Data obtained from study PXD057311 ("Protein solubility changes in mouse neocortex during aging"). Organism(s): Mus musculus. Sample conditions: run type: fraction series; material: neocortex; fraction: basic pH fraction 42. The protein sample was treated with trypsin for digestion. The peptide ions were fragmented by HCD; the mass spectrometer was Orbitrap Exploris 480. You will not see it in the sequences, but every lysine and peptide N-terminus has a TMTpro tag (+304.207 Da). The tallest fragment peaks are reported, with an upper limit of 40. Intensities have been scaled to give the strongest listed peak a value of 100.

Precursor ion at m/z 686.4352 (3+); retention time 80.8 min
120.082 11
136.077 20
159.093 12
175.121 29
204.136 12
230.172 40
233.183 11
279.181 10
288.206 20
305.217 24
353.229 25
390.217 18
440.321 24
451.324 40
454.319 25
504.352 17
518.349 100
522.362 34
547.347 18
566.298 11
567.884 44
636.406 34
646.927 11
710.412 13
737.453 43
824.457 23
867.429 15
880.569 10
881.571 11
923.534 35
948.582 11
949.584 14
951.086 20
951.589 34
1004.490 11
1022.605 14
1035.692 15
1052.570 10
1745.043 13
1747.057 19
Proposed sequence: KGIQVWTNAK
Conf.: 99%
Modified residues: only the fixed ones
Theoretical neutral mass: 2056.2615 Da
Precursor error: +10.8 ppm
Intensity explained: 49%
Backbone bonds with an ion: 7 of 9
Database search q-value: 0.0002
Order taken from the database: K1-I3
Peaks accounted for:
- b4^2+, 518.349
- b5^2+, 567.884
- y4, 737.453
- y1, 451.324
- y5, 923.534
- y2, 522.362
- y3, 636.406
- b3^2+, 454.319
- intact tag, 305.217
- y2-H2O, 504.352
- b4, 1035.692
- y6, 1022.605
- imm(W), 159.093